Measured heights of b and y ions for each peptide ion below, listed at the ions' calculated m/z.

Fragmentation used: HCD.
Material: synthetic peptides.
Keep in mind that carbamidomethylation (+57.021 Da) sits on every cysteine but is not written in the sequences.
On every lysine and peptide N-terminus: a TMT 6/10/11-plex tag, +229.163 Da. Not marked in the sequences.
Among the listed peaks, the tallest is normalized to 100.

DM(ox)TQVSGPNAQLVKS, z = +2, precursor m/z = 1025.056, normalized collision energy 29
{345.197, 48.0} <b(1)>
{463.308, 91.0} <y(2)>
{492.233, 12.0} <b(2)>
{562.376, 47.0} <y(3)>
{593.280, 14.0} <b(3)>
{675.460, 33.0} <y(4)>
{721.339, 35.0} <b(4)>
{803.519, 22.0} <y(5)>
{820.407, 50.0} <b(5)>
{874.556, 17.0} <y(6)>
{907.439, 28.0} <b(6)>
{964.461, 23.0} <b(7)>
{972.535, 100.0} <b(14)^2+>
{1085.652, 31.0} <y(8)>
{1142.673, 49.0} <y(9)>
{1175.556, 8.0} <b(9)>
{1229.705, 71.0} <y(10)>
{1246.594, 7.0} <b(10)>
{1328.774, 19.0} <y(11)>
{1374.652, 9.0} <b(11)>
{1456.832, 11.0} <y(12)>
{1487.736, 8.0} <b(12)>
{1557.880, 8.0} <y(13)>
{1586.805, 7.0} <b(13)>

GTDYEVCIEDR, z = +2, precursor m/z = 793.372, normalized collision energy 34
{175.119, 100.0} <y(1)>
{287.192, 15.0} <b(1)>
{290.146, 57.0} <y(2)>
{388.239, 10.0} <b(2)>
{503.266, 82.0} <b(3)>
{532.273, 8.0} <y(4)>
{666.330, 15.0} <b(4)>
{692.303, 6.0} <y(5)>
{791.372, 24.0} <y(6)>
{795.372, 68.0} <b(5)>
{894.441, 36.0} <b(6)>
{920.414, 14.0} <y(7)>
{1054.471, 24.0} <b(7)>
{1083.478, 67.0} <y(8)>
{1296.598, 21.0} <b(9)>
{1411.625, 30.0} <b(10)>

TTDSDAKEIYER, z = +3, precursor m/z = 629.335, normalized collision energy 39
{175.119, 80.0} <y(1)>
{304.162, 6.0} <y(2)>
{331.218, 16.0} <b(1)>
{432.266, 8.0} <b(2)>
{467.225, 9.0} <y(3)>
{533.808, 3.0} <y(6)^2+>
{547.292, 52.0} <b(3)>
{569.327, 100.0} <y(7)^2+>
{580.309, 25.0} <y(4)>
{589.327, 32.0} <b(7)^2+>
{626.840, 4.0} <y(8)^2+>
{634.325, 6.0} <b(4)>
{653.848, 75.0} <b(8)^2+>
{670.356, 56.0} <y(9)^2+>
{709.352, 7.0} <y(5)>
{710.390, 29.0} <b(9)^2+>
{727.870, 4.0} <y(10)^2+>
{749.352, 54.0} <b(5)>
{778.394, 14.0} <y(11)^2+>
{791.922, 12.0} <b(10)^2+>
{820.389, 7.0} <b(6)>
{856.443, 31.0} <b(11)^2+>

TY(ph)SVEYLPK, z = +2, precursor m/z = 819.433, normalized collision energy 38
{331.218, 13.0} <b(1)>
{376.276, 17.0} <y(1)>
{473.328, 100.0} <y(2)>
{574.248, 5.0} <b(2)>
{586.413, 11.0} <y(3)>
{661.280, 9.0} <b(3)>
{749.476, 5.0} <y(4)>
{760.348, 10.0} <b(4)>
{878.518, 3.0} <y(5)>
{889.391, 23.0} <b(5)>
{977.587, 1.0} <y(6)>
{1052.454, 17.0} <b(6)>
{1064.619, 1.0} <y(7)>
{1165.538, 7.0} <b(7)>